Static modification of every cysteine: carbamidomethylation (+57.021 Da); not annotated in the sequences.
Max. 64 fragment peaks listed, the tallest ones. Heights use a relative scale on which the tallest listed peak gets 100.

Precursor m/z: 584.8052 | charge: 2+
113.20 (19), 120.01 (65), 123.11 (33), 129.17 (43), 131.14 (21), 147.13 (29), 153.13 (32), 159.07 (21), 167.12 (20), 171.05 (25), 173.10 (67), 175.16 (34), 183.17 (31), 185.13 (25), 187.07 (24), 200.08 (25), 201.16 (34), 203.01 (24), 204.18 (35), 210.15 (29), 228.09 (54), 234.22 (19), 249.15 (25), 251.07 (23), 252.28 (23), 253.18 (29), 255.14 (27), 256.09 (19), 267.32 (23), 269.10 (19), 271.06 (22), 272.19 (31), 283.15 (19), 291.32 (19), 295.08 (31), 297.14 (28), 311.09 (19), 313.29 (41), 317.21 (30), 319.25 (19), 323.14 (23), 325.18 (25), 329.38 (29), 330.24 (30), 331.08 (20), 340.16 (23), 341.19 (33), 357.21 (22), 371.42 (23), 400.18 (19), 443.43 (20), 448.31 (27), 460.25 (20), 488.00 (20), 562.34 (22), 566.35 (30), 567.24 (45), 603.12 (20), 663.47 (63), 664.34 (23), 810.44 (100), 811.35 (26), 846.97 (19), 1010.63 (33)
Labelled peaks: {"y1+ +K": 147.13, "y2+ +G": 204.18, "y3+ +I": 317.21, "y4+ +M": 448.31, "y5+ +N": 562.34, "y6+ +T": 663.47, "y7+ +F": 810.44, "y9+ +SI": 1010.63, "b2+ +GT": 159.07, "y1-H2O+": 129.17, "b3-H2O+": 228.09, "b4-H2O+": 341.19, "a2+": 131.14, "imm F": 120.01, "y6+ 13C": 664.34, "y7+ 13C": 811.35}
Suggested sequence: GTSIFTNMIGK
Conf.: 0.99
Chemical formula: C51H85N13O16S; Calculated mass: 1167.5958 Da; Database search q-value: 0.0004; Protein: Metalloprotease TldD homolog (tldD, P57478); Protein positions: 279-289; Order not fixed by the main ion series: G1-T2, S3-I4

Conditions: The sample analysed here came from Buchnera aphidicola str. APS (Acyrthosiphon pisum). Buchnera cells isolated from pea aphids, lysed (lysozyme, EDTA, Triton, DNase), pH 10, 5000g spins, 30,000g pellet in TET buffer; SDS-PAGE bands excised; C18 nanoLC-MS/MS on Orbitrap Fusion, HCD; SEQUEST/Proteome Discoverer. Sample conditions: strain: APS (symbiont of Acyrthosiphon pisum); material: Buchnera cells isolated from pea aphids; host: Acyrthosiphon pisum line LSR1, 4th instar. The digestion used trypsin. The mass spectrometer used for acquisition was Orbitrap Fusion. Low-resolution MS/MS; allow 0.5 m/z on fragment masses.